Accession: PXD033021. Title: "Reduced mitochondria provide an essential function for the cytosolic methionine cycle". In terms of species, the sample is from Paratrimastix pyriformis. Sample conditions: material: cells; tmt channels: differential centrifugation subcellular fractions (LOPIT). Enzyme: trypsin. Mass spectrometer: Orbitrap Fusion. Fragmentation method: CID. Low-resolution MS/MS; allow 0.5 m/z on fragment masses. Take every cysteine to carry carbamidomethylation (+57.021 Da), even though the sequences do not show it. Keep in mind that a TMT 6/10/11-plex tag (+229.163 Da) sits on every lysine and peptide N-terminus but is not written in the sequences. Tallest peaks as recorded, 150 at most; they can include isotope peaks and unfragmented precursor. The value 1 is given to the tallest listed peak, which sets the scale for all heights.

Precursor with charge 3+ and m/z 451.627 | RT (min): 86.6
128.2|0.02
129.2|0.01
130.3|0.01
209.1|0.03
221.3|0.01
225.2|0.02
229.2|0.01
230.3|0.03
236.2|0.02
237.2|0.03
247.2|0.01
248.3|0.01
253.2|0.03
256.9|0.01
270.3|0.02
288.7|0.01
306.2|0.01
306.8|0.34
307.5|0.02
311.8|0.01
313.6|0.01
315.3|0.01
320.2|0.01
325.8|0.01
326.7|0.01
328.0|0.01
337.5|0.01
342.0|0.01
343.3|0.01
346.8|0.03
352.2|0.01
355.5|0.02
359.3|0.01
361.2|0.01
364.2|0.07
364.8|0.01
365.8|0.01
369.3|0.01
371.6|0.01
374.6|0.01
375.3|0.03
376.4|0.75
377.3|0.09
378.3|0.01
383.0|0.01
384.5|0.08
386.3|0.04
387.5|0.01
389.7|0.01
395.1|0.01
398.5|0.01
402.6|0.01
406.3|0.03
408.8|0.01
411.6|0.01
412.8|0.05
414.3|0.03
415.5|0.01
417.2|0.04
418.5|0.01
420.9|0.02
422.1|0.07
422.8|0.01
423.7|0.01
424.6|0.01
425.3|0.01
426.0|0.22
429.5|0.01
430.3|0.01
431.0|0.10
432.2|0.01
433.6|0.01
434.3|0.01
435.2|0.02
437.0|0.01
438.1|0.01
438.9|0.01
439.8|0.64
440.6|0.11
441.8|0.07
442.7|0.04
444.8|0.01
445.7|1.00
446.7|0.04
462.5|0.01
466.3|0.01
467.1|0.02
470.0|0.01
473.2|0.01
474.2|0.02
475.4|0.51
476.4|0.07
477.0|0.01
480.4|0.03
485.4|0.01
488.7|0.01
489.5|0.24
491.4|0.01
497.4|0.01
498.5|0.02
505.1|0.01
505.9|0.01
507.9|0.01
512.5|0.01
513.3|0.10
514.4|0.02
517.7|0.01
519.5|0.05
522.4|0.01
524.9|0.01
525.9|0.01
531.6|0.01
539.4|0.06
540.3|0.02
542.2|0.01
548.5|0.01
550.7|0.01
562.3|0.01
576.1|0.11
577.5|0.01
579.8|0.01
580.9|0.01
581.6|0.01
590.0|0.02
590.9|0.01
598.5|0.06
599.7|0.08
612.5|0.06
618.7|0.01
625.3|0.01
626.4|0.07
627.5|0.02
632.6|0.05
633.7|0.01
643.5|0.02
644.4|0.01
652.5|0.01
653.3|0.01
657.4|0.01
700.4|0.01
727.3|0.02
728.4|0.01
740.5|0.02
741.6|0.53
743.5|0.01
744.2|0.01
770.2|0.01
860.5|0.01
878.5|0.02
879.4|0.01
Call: LAVLDHVK
Assignment confidence: 99%
Monoisotopic mass: 1351.8593 Da
Cleavages seen: 6 of 7
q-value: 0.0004
Source protein: Pyruvate:ferredoxin oxidoreductase (PAPYR_12211, A0ABQ8U3W5)
Protein positions: 1036-1043
Observed mass: 1351.859 Da
Matched peaks: 445.7 = precursor-H2O+++, 376.4 = y1+, 439.8 = b6++, 741.6 = b5+, 475.4 = y2+, 306.8 = y3++, 489.5 = b7++, 513.3 = b3+, 431.0 = b6-H2O++, 377.3 = y1+ iso1, 626.4 = b4+, 476.4 = y2+ iso1, 364.2 = y4++, 612.5 = y3+, 386.3 = a2+, 414.3 = b2+, 627.5 = b4+ iso1, 420.9 = y5++, 514.4 = b3+ iso1, 415.5 = b2+ iso1